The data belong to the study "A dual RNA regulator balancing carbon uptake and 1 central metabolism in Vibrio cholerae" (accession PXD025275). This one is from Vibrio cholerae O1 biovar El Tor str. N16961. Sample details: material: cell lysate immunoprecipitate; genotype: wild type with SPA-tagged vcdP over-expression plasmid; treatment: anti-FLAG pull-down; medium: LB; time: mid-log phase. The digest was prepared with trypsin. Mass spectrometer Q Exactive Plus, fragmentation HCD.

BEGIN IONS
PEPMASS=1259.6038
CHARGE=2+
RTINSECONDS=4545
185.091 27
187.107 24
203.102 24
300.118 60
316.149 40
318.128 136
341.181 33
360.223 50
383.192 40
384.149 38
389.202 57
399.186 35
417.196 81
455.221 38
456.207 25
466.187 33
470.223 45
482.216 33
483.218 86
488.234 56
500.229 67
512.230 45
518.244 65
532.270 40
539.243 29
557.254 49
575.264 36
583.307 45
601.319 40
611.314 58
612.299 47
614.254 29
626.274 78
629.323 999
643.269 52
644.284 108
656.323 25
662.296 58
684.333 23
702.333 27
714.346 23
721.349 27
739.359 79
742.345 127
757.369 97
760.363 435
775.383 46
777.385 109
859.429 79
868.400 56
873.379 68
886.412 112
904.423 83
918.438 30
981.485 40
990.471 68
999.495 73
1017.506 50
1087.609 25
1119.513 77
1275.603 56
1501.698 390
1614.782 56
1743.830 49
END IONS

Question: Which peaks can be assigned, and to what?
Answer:
629.32 y6
760.36 y7
1501.70 y14
318.13 b3
742.35 y7-H2O
886.41 b9-H2O
644.28 b7-H2O
757.37 b8-H2O
483.22 int. PGDNV
904.42 b9
417.20 b4
859.43 y8
1119.51 y10
999.50 b10-H2O
990.47 y9
500.23 b5-H2O
518.24 b5
300.12 b3-H2O
662.30 b7
611.31 y6-H2O
389.20 a4
1275.60 y12
1614.78 y15
643.27 int. PEGVEM
360.22 y3
1017.51 b10
1743.83 y16
557.25 b6-H2O
612.30 y6-NH3
775.38 b8
512.23 int. PEGVE
316.15 int. TDV
532.27 y5
383.19 int. PEGV
384.15 int. PGDN
575.26 b6
399.19 b4-H2O
185.09 b2-H2O
203.10 b2

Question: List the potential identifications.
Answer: TTDVTGSIELPEGVEMVMPGDNVK
Est. probability: 0.99
Could also be: -

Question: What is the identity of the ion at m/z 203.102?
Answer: What appears at m/z 203.102 is b2, namely the first 2 residues (TT), charge 1+.